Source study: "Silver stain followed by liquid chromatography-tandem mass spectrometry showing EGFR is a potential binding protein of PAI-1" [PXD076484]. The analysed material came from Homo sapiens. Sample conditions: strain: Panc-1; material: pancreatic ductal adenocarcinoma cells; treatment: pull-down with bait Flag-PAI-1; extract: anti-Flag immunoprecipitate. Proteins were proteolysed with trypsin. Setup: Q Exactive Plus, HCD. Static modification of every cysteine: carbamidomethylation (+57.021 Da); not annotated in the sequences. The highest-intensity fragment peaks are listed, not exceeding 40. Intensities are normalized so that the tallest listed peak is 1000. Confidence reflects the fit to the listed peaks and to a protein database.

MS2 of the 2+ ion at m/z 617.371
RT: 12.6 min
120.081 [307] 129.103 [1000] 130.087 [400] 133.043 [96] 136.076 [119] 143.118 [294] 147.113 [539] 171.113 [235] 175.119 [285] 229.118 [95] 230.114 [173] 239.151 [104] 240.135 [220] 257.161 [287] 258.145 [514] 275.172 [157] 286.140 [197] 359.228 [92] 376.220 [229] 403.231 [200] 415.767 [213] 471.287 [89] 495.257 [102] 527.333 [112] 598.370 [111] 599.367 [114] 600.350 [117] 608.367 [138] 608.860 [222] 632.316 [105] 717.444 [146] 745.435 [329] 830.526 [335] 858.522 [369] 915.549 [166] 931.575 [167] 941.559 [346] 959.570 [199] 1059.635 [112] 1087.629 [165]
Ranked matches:
- KRLEAFLTQK | very strong
Modifications: none
Calculated monoisotopic mass: 1232.7241 Da
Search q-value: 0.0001
Precursor neutral mass: 1232.727 Da
Explained peaks: 129.103 -> y1-H2O+, 147.113 -> y1+, 258.145 -> y2-NH3+, 130.087 -> y1-NH3+, 858.522 -> b7+, 941.559 -> b8-H2O+, 830.526 -> a7+, 745.435 -> b6+, 120.081 -> F immonium, 257.161 -> y2-H2O+, 376.220 -> y3+, 608.860 -> parent-NH3++, 959.570 -> b8+, 230.114 -> internal-TQ, 931.575 -> a8+, 1087.629 -> b9+, 275.172 -> y2+, 717.444 -> a6+, 608.367 -> parent-H2O++, 527.333 -> b4+, 1059.635 -> a9+, 598.370 -> b5+